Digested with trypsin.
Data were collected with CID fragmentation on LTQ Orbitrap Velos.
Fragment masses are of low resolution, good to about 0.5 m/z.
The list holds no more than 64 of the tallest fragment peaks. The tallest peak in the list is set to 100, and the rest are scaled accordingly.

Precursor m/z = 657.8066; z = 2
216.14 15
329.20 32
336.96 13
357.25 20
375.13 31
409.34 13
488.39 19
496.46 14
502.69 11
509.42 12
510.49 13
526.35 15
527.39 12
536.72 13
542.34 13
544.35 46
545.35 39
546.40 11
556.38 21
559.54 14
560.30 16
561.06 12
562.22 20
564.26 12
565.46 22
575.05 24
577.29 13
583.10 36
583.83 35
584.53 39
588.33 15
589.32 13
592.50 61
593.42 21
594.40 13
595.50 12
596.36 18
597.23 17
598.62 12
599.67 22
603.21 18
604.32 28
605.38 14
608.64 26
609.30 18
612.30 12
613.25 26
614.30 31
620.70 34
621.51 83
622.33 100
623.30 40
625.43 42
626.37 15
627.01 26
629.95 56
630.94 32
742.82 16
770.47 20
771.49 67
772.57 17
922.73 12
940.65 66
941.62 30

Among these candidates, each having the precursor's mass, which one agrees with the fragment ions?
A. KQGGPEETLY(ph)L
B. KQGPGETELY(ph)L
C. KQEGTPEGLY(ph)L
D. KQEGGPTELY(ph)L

Option: C; peptide: KQEGTPEGLY(ph)L.

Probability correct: 95%
Marked peaks: 375.13 is y2; 488.39 is y3; 771.49 is y6; 544.35 is b5; 770.47 is b7; 940.65 is b9; 592.50 is b10++; 357.25 is y2-H2O; 526.35 is b5-H2O; 772.57 is y6 iso1; 941.62 is b9 iso1